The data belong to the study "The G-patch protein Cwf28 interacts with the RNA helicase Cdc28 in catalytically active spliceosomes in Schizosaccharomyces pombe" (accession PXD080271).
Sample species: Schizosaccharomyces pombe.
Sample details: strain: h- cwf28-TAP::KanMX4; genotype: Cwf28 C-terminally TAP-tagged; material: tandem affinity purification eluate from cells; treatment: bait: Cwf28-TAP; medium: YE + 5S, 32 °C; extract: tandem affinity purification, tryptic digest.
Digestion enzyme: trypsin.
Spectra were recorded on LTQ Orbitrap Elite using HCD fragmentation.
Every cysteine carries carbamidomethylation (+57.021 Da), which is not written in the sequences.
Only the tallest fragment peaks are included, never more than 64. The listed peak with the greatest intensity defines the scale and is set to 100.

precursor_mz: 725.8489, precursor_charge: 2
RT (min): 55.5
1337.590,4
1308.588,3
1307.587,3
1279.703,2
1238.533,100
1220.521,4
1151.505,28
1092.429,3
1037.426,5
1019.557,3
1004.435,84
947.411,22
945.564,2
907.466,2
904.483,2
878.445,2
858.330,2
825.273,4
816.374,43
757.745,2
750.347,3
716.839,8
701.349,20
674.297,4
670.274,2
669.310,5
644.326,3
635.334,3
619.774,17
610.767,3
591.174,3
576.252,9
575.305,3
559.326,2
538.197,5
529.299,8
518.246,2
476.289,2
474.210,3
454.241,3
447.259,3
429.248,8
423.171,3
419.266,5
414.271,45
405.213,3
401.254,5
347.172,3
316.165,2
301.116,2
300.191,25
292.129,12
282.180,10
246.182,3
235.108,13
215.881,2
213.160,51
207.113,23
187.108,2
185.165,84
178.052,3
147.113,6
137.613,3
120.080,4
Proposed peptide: LVSFGMDGDDPAVK
Match probability: 0.99
Lower-ranked matches: n/a
Modifications: none
Formula: C63H99N15O22S
Calculated monoisotopic mass: 1449.6810 Da
Error: +1.6 ppm
Matched intensity: 89%
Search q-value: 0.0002
From protein: Pre-mRNA-splicing factor ATP-dependent RNA helicase-like protein cdc28 (cdc28, Q10752)
Peak annotations:
immonium F 120.080
y1 147.113
a2 185.165
internal-VS 187.108
internal-SF-CO 207.113
b2 213.160
internal-SF 235.108
y2 246.182
b3-H2O 282.180
internal-SFG 292.129
b3 300.191
y4 414.271
a4 419.266
internal-SFGM 423.171
b4-H2O 429.248
b4 447.259
y9++ 474.210
y5 529.299
y11++ 576.252
y12-H2O++ 610.767
y12++ 619.774
y6 644.326
y13++ 669.310
y7 701.349
precursor-H2O++ 716.839
b7 750.347
y8 816.374
y9 947.411
y10 1004.435
b10 1037.426
y11 1151.505
y12-H2O 1220.521
y12 1238.533
y13 1337.590